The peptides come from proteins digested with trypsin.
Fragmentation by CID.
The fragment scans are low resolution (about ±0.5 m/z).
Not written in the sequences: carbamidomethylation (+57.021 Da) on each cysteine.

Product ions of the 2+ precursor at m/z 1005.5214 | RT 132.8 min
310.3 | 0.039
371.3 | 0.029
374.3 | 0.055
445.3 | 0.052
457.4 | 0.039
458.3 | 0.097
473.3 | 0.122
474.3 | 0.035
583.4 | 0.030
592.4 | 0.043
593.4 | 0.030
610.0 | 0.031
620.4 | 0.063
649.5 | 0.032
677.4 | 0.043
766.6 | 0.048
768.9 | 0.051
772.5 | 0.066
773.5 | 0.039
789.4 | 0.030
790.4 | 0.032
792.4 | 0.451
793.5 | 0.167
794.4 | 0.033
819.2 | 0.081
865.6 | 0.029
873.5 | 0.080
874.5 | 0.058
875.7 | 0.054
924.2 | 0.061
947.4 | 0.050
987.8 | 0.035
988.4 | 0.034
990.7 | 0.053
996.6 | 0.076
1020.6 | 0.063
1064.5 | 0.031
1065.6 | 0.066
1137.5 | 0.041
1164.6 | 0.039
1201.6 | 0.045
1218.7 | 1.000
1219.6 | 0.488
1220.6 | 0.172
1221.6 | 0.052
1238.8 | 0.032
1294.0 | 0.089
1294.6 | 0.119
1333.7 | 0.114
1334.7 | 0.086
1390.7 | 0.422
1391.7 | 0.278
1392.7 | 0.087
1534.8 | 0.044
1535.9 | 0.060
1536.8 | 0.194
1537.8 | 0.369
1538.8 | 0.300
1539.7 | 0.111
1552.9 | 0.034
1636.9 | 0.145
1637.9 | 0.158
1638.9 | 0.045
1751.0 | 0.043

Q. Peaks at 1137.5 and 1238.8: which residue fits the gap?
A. Observed difference: 101.3. Matching residue: threonine (T). Residue mass: 101.0.

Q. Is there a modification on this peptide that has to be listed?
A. No modifications to list.

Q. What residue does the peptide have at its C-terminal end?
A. Arginine [R].

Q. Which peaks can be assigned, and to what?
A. y(3)+ +PVR 371.3 | y(4)+ +S 458.3 | y(7)+ +NSL 772.5 | y(8)+ +T 873.5 | y(9)+ +F 1020.6 | y(11)+ +PT 1218.7 | y(11)++ 610.0 | y(12)+ +D 1333.7 | y(13)+ +G 1390.7 | y(14)+ +F 1537.8 | y(15)+ +V 1636.9 | y(15)++ 819.2 | y(17)++ +PI 924.2 | b(3)+ +YPI 374.3 | b(4)+ +V 473.3 | b(5)+ +F 620.4 | b(6)+ +G 677.4 | b(7)+ +D 792.4 | b(10)+ +PTF 1137.5 | b(11)+ +T 1238.8 | b(14)+ +NSL 1552.9 | y(11)-NH3+ 1201.6 | b(14)-H2O+ 1534.8 | b(14)-NH3+ 1535.9 | a(4)+ 445.3 | a(5)+ 592.4 | a(6)+ 649.5 | precursor-H2O++ 996.6 | b(4)+ isotope 474.3 | y(7)+ isotope 773.5 | b(7)+ isotope 793.5 | y(11)+ isotope 1219.6 | y(12)+ isotope 1334.7 | y(13)+ isotope 1391.7 | y(14)+ isotope 1538.8 | y(15)+ isotope 1637.9

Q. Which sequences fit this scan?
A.
#1 YPIVFGDPTFTNSLSPVR	secure, 99%

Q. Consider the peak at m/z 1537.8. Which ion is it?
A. Ion y(14)+ is the peak at m/z 1537.8: the last 14 residues (FGDPTFTNSLSPVR), charge 1+.

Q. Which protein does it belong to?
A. Uncharacterized protein (A0A8W8NRR8), residues 76 to 93.